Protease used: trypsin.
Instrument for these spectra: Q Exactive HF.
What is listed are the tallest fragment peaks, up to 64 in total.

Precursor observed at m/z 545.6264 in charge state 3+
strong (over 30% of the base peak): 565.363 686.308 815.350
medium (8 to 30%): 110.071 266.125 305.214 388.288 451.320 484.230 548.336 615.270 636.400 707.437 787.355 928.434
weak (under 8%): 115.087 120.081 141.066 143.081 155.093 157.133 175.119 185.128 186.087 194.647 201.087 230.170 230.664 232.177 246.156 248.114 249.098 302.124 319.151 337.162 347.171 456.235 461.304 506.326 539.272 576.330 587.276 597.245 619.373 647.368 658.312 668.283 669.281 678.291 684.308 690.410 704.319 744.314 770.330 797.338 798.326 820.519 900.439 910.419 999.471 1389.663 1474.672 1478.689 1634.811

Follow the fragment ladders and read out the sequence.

With m/z 545.6264 and charge 3+, the precursor has a neutral mass of 1633.857 Da.

Series: y; read from: C-terminus; start: water plus a proton (19.018):
y1 451.320: +432.302 = K(+304.21)
y2 565.363: +114.043 = N
y3 636.400: +71.037 = A
y4 707.437: +71.037 = A
y5 820.519: +113.082 = L/I
From the last y ion to the intact peptide (MH+): 814.35 = a stretch of undetermined residues

The b series goes from the N-terminus, and its starting value is a proton (1.007):
b2 266.125: +265.118 = possibly H + Q
b3 337.162: +71.037 = A
b4 484.230: +147.068 = F
b5 615.270: +131.040 = M
b6 686.308: +71.038 = A
b7 815.350: +129.042 = E
b8 928.434: +113.084 = L/I
b9 999.471: +71.037 = A
The last b ion falls 617.38 short of MH+ minus water, which corresponds to a stretch of undetermined residues

From these steps alone: [265.118]AFMAELAANK[TMTpro]. L = Leu or Ile.

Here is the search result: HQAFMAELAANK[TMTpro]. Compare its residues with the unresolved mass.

265.118 = HQ (calculated 265.117)
Peptide mass: 1633.857 Da (calculated).

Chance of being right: 99%
Assigned peaks:
110.071	immonium H
115.087	int AA-CO
120.081	immonium F
143.081	int AA
157.133	int LA-CO
185.128	int LA
186.087	int AN
201.087	int AE
248.114	b2-H2O
249.098	b2-NH3
266.125	b2
305.214	tag ion
319.151	b3-H2O
337.162	b3
347.171	int QAF
451.320	y1
456.235	a4
484.230	b4
548.336	y2-NH3
565.363	y2
576.330	y8^2
587.276	a5
615.270	b5
619.373	y3-NH3
636.400	y3
658.312	a6
669.281	b6-NH3
686.308	b6
690.410	y4-NH3
707.437	y4
787.355	a7
797.338	b7-H2O
798.326	b7-NH3
815.350	b7
820.519	y5
900.439	a8
910.419	b8-H2O
928.434	b8
999.471	b9